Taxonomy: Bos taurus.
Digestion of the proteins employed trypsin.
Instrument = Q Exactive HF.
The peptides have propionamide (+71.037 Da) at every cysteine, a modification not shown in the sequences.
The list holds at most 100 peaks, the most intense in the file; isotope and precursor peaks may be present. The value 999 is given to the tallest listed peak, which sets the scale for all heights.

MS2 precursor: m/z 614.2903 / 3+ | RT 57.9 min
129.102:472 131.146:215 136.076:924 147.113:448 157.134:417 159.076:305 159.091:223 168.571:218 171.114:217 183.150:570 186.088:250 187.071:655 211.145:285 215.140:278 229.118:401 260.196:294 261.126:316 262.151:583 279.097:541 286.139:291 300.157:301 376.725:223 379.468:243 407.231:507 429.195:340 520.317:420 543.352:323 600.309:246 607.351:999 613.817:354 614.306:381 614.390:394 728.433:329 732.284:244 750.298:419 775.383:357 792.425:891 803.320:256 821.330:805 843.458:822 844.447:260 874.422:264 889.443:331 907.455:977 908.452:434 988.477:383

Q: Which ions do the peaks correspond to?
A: 147.113 -> y1, 260.196 -> y2, 407.231 -> y3, 520.317 -> y4, 607.351 -> y5, 792.425 -> y7, 907.455 -> y8, 279.097 -> b2, 750.298 -> b7, 821.330 -> b8, 129.102 -> y1-H2O, 543.352 -> y5-CH4SO, 728.433 -> y7-CH4SO, 843.458 -> y8-CH4SO, 889.443 -> y8-H2O, 732.284 -> b7-H2O, 803.320 -> b8-H2O, 159.076 -> internal GE-CO, 171.114 -> internal IG, 186.088 -> internal GQ, 187.071 -> internal GE, 229.118 -> internal DI, 261.126 -> internal LM(ox), 286.139 -> internal DIG, 300.157 -> internal AID, 429.195 -> internal EAID, 136.076 -> imm. Y, 908.452 -> y8 iso1

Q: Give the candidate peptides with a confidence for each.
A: YDIGDGEAIDGQSLM(ox)IK
Confidence: 99%